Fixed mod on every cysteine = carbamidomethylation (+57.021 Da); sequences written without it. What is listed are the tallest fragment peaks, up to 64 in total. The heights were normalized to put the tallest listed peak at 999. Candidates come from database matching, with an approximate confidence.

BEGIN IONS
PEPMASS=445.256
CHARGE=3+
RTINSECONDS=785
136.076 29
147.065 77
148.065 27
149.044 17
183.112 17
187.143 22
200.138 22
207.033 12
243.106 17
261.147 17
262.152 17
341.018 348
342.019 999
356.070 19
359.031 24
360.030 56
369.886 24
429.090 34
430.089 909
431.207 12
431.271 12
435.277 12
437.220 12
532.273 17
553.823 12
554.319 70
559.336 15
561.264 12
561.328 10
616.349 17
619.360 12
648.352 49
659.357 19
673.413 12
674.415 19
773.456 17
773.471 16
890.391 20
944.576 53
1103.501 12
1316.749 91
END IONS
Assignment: QVYGITLQQKR, probability 90%
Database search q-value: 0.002
Neutral mass: 1332.746 Da
Residues whose order the peaks leave open: Q1-V2, Y3-I5, T6-L7, Q9-R11
Marked peaks:
136.076,Imm-Y
200.138,a2
431.271,y3
553.823,y9^2+
559.336,y4
773.456,y6

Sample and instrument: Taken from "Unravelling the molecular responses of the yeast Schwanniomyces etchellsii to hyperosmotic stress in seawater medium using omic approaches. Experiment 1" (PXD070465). Sample conditions: organism: Schwanniomyces etchellsii; strain: CECT 11406; material: yeast cells. The digest was prepared with trypsin. The measurements were made on TripleTOF 6600+.